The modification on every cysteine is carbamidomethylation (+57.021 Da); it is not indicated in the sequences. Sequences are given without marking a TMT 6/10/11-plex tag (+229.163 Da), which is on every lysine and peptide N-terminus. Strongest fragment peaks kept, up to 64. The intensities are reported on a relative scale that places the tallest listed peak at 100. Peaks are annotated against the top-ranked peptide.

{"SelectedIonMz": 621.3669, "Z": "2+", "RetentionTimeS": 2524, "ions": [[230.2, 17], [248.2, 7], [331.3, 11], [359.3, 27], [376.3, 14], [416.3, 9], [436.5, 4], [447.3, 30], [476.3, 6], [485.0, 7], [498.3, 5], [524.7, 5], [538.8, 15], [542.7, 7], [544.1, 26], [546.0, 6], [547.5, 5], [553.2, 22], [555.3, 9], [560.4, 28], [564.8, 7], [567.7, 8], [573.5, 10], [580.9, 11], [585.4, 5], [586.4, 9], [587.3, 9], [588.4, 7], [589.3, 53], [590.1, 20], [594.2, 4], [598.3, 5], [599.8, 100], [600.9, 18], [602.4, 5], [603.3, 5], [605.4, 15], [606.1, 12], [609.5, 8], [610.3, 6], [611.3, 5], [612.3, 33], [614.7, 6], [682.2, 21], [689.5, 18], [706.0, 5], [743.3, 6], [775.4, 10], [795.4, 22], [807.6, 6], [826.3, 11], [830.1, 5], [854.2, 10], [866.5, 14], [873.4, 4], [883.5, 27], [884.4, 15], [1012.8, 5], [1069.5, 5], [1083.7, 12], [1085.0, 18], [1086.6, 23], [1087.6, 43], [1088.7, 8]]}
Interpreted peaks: y1 (376.3); y2 (447.3); y3 (560.4); y4 (689.5); y5 (826.3); y6 (883.5); b2 (416.3); b3 (553.2); b4 (682.2); b5 (795.4); b6 (866.5); a1 (331.3); b1 or y1-17 (359.3); parent-18^2 (612.3); y6+i (884.4)
Call: EGHELAK
How sure: high, 99%
Modified residues: only the fixed ones
Molecular formula: C49[13C]8H94N12[15N]2O16
Share of listed intensity explained: 33%
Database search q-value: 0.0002
Taxon: Paratrimastix pyriformis
Measured neutral mass: 1240.719 Da
Order not fixed by the main ion series: none

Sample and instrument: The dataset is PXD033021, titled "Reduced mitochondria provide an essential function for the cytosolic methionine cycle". Species: Paratrimastix pyriformis. The sample: material: cells; tmt channels: differential centrifugation subcellular fractions (LOPIT). Digestion enzyme: trypsin. Recorded with CID fragmentation (instrument: Orbitrap Fusion). Fragments were measured at unit resolution, so match them within 0.5 m/z.